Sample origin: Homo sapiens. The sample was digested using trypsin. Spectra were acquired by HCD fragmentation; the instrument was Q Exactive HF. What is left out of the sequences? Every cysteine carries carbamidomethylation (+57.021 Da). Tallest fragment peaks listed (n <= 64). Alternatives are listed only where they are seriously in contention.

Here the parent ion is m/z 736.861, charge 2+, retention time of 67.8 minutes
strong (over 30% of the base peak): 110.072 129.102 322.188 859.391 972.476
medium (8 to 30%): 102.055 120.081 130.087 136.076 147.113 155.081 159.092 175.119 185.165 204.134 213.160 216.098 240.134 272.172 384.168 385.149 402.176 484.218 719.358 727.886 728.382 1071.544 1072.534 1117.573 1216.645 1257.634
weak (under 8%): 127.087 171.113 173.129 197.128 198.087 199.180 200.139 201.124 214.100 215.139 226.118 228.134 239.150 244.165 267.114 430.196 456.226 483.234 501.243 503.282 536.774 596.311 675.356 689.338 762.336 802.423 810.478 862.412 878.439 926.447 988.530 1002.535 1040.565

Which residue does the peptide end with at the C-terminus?
Arginine (R)

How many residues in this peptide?
The peptide has 13 residues.

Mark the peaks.
ion	m/z
y_1 +R	175.119
y_7	762.336
y_8 +P	859.391
y_8 2+	430.196
y_9 +L	972.476
y_10 +V	1071.544
y_11 +W	1257.634
b_2 +QS	216.098
b_3 +W	402.176
b_4 +V	501.243
b_2-H2O	198.087
b_3-H2O	384.168
b_3-NH3	385.149
b_4-H2O	483.234
b_4-NH3	484.218
b_5-H2O	596.311
immonium E	102.055
immonium W	159.092

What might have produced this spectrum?
QSWVLPGEEANSR
Confidence in the match: 99%